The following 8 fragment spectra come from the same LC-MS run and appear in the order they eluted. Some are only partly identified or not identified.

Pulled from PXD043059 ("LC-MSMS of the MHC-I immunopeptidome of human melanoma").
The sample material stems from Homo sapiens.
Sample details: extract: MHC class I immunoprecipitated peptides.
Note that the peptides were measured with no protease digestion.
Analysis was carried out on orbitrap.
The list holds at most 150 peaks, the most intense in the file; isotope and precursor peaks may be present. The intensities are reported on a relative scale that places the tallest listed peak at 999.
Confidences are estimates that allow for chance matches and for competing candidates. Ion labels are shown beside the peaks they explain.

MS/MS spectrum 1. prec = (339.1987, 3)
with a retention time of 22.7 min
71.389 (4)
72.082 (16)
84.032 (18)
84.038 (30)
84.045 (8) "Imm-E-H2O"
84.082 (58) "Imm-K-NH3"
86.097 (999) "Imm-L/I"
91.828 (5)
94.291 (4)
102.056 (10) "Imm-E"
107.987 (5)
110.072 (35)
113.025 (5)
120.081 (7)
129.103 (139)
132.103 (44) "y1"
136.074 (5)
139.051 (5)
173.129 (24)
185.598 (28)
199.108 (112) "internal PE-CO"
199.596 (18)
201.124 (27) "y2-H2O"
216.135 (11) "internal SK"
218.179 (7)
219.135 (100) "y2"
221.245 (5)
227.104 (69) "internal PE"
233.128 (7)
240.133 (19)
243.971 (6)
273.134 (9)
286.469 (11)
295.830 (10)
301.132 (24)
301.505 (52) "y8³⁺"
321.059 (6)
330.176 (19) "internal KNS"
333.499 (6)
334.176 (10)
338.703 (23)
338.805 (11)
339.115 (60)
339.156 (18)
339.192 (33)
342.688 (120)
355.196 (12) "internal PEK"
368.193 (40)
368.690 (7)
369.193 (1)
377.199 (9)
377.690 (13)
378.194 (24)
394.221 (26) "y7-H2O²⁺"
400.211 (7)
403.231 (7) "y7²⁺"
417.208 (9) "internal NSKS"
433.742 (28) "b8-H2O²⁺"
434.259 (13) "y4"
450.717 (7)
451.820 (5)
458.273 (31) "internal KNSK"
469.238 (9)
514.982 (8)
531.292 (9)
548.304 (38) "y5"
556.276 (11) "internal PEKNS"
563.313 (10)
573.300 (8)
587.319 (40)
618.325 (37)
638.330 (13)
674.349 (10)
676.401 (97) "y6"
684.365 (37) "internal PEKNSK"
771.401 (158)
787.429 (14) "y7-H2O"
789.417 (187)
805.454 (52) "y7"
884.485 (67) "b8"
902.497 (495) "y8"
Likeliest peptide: IPEKNSKSL [confident]
Molecular formula: C44H78N12O15
Calculated mass: 1014.5710 Da
Precursor mass error: +3.3 ppm
Source protein: Kinesin-like protein KIF13A (KIF13A, Q9H1H9)
Measured neutral mass: 1014.574 Da

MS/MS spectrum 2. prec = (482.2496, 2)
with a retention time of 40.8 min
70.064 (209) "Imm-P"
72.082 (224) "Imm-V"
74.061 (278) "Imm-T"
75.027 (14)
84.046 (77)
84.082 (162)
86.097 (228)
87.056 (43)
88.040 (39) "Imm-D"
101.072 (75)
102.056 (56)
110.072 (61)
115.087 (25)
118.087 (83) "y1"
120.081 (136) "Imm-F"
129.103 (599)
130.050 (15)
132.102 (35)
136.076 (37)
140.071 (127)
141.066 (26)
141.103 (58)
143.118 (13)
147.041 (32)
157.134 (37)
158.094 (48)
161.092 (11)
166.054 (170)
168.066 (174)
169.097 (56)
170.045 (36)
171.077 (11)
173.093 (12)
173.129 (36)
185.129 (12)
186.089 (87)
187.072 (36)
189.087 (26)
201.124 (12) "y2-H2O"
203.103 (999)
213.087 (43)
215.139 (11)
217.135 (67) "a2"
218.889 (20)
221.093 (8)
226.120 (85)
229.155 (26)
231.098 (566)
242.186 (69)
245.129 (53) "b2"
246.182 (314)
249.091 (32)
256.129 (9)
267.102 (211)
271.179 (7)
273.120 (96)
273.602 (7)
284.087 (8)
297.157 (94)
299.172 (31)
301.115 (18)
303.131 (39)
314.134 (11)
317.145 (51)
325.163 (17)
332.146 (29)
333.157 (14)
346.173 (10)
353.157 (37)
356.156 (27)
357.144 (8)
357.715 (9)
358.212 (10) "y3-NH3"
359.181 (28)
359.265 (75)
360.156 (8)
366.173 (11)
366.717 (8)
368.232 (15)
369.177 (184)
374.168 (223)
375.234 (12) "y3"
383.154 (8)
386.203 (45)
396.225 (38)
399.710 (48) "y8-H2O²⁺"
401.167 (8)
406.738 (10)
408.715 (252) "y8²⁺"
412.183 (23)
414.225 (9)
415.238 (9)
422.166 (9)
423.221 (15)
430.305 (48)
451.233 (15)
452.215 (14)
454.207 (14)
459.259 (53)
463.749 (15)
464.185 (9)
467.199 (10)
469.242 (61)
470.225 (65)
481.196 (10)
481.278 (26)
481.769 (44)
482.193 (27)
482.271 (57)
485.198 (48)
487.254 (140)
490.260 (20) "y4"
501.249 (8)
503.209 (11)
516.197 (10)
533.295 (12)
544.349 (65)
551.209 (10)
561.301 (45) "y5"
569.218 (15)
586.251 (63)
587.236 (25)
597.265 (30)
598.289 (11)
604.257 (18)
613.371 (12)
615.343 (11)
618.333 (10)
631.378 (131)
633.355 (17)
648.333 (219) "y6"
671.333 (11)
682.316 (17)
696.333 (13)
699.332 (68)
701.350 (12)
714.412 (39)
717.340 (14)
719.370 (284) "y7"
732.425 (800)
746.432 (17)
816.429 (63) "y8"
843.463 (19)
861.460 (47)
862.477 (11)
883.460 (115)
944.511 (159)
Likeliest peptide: FPASADRTV [fairly confident]
Molecular formula: C42H66N12O14
Calculated mass: 962.4821 Da
Precursor mass error: +2.6 ppm
Source protein: Protein disulfide-isomerase (P4HB, P07237)
Measured neutral mass: 962.485 Da
Probably co-isolated: TETSNALKV (2+, m/z 481.76): b2 231.098, y2 246.182, b3 332.146, y3 359.265, y4 430.305, y5 544.349, b6 604.257, y6 631.378, b7 717.340, y7 732.425

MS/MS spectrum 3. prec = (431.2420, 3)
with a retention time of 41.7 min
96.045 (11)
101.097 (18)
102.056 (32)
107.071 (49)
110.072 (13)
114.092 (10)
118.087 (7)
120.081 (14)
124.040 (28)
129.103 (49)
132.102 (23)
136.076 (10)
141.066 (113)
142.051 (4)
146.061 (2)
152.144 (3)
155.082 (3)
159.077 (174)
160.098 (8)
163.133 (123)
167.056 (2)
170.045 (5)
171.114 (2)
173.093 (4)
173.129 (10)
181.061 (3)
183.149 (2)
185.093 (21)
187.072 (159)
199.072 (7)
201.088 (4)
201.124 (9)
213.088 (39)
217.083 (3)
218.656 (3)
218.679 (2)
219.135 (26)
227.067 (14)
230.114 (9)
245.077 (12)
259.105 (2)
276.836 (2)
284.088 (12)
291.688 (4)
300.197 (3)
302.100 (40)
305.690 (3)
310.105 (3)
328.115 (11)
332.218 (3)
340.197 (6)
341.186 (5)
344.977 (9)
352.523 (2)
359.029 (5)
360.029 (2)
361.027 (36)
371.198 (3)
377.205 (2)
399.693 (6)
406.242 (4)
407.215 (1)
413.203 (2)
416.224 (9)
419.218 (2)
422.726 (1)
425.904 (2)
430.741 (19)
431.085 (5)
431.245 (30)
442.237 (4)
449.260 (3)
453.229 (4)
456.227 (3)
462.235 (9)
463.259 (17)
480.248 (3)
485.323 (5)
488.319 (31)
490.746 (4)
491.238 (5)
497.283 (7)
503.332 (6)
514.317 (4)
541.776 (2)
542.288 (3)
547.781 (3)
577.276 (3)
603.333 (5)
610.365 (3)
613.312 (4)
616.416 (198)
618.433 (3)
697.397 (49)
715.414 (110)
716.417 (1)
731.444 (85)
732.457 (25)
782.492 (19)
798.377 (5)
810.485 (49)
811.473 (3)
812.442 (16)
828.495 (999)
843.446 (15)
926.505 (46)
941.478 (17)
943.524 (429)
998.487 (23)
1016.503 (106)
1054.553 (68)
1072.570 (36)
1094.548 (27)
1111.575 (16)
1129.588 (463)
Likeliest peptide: unknown
Measured neutral mass: 1290.704 Da

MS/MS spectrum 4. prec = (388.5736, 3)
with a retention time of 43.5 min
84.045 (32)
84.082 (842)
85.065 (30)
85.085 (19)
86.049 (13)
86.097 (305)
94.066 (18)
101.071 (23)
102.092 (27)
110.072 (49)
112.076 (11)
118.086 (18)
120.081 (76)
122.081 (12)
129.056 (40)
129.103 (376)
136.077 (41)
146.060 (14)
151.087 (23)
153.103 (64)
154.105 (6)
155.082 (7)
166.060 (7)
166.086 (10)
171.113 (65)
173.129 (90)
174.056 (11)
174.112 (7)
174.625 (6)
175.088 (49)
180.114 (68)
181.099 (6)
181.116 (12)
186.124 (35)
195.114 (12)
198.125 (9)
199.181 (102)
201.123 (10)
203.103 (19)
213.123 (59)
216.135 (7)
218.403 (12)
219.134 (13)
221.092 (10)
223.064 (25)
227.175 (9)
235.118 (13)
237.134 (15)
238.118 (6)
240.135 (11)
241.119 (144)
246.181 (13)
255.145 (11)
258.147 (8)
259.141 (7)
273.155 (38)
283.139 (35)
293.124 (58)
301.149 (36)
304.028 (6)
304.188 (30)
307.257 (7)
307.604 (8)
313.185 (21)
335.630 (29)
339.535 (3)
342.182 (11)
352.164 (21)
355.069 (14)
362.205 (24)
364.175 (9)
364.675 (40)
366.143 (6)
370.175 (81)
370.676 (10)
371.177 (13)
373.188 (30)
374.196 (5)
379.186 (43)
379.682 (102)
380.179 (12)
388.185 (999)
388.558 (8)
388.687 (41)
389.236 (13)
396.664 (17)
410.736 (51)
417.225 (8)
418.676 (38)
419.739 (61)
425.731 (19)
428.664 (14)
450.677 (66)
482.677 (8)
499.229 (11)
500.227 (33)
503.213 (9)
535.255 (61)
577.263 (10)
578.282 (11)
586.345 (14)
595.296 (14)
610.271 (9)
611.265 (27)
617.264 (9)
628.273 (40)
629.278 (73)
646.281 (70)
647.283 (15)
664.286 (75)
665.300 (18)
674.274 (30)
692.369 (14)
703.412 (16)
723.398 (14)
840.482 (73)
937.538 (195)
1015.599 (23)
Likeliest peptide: no confident match
Measured neutral mass: 1162.699 Da

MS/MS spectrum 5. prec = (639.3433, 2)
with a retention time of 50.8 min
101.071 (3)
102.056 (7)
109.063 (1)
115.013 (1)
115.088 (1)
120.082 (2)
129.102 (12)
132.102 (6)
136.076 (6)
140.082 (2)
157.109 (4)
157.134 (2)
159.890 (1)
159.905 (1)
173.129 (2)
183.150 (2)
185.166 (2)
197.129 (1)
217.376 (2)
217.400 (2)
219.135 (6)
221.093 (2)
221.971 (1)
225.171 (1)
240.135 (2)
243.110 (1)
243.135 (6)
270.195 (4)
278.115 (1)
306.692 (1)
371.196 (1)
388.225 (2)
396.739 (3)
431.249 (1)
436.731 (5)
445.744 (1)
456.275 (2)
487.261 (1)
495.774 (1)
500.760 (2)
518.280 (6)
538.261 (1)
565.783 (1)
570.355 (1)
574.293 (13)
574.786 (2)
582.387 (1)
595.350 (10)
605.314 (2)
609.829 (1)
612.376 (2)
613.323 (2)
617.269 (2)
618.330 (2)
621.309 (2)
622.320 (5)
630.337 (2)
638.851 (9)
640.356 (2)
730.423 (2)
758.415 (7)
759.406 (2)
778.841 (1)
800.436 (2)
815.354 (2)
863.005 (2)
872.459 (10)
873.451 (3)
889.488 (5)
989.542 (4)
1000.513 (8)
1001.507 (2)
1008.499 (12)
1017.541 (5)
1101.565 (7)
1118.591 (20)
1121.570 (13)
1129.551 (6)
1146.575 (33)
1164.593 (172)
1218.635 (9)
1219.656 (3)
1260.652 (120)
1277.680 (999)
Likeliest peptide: no reliable match
Measured neutral mass: 1276.672 Da

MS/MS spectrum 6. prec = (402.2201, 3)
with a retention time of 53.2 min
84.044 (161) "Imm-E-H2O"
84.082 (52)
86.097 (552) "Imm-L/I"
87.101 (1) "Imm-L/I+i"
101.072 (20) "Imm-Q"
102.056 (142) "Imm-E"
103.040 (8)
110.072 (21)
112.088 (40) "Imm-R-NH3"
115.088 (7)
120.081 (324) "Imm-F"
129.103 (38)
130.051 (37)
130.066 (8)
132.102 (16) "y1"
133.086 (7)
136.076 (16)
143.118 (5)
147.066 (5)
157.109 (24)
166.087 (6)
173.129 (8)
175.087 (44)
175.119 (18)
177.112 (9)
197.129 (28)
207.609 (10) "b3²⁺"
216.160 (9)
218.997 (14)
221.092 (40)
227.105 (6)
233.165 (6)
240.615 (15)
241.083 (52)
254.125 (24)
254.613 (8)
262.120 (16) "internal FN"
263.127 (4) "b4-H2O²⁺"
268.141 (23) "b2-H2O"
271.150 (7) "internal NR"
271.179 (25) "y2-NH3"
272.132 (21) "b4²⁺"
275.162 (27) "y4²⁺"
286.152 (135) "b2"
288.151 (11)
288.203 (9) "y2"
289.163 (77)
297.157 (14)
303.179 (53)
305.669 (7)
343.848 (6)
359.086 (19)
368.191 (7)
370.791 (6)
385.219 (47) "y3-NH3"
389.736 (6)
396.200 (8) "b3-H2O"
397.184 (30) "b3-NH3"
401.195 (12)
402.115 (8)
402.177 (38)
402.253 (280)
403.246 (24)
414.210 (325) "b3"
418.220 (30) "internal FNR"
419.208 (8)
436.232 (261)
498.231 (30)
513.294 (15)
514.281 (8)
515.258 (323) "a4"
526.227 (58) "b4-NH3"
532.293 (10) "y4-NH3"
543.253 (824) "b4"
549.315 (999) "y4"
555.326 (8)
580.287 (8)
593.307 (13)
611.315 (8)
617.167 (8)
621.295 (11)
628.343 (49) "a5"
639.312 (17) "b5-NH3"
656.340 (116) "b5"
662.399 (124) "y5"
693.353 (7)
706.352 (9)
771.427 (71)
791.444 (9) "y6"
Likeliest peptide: REQELFNRI [confident]
Molecular formula: C52H85N17O16
Calculated mass: 1203.6360 Da
Precursor mass error: +2.0 ppm
Source protein: RNA polymerase-associated protein RTF1 homolog (RTF1, Q92541)
Measured neutral mass: 1203.638 Da

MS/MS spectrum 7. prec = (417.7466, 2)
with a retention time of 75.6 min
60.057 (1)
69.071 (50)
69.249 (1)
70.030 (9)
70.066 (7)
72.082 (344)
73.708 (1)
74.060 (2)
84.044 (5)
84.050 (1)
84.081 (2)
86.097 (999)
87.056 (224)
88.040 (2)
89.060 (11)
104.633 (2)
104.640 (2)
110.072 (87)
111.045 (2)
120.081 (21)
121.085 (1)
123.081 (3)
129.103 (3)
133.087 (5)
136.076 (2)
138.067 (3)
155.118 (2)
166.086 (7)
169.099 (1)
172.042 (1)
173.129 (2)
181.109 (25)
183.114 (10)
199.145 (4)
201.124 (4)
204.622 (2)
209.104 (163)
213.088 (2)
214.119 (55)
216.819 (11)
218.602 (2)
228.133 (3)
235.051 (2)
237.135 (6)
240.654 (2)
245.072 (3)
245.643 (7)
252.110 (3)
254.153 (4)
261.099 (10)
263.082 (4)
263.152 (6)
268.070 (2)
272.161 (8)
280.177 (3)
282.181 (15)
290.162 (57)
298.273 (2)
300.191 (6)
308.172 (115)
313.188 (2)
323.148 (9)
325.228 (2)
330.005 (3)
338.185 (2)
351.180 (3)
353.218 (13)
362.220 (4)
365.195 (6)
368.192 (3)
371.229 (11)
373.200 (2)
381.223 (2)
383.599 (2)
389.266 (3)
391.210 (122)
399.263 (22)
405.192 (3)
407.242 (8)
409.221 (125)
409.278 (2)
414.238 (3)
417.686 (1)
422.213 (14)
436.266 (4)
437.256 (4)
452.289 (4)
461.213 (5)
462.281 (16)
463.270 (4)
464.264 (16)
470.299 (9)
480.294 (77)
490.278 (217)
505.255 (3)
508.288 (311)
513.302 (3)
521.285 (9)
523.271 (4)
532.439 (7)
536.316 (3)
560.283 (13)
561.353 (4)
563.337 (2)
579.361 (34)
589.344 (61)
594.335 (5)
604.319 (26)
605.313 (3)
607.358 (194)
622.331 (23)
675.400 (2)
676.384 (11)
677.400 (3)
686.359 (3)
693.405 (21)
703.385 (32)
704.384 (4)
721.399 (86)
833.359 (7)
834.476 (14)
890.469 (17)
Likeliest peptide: unidentified
Measured neutral mass: 833.479 Da

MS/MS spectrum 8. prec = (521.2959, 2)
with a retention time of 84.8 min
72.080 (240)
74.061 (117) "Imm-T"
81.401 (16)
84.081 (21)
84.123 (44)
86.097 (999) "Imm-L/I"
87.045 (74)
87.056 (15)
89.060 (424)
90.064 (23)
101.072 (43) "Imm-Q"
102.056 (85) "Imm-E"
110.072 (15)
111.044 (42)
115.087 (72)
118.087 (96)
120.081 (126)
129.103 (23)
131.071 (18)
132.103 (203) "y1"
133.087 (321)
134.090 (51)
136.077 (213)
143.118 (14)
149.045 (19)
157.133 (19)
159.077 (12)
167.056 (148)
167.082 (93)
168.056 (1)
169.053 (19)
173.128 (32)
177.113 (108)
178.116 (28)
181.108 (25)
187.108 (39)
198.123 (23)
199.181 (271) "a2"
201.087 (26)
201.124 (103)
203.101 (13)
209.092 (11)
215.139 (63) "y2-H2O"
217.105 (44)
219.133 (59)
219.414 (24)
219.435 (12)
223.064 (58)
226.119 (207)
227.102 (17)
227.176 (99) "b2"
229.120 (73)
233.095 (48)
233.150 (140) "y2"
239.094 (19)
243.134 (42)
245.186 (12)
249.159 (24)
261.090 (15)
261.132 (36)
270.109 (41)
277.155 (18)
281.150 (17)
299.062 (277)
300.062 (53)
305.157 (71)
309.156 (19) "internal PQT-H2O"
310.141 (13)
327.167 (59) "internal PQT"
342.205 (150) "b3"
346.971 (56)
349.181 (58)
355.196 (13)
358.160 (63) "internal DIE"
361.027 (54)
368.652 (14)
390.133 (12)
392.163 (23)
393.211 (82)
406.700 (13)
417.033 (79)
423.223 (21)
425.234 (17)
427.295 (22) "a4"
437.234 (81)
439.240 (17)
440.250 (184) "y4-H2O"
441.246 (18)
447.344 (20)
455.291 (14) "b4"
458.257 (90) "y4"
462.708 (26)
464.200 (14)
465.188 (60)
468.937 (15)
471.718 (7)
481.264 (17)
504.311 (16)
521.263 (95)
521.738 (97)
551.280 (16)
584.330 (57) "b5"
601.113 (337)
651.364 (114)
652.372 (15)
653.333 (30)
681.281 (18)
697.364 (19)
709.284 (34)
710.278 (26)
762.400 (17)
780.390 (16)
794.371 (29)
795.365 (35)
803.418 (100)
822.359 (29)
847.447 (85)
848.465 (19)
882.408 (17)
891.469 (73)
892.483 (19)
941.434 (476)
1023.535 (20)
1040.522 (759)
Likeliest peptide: ILDIEPQTL [leaning]
Measured neutral mass: 1040.577 Da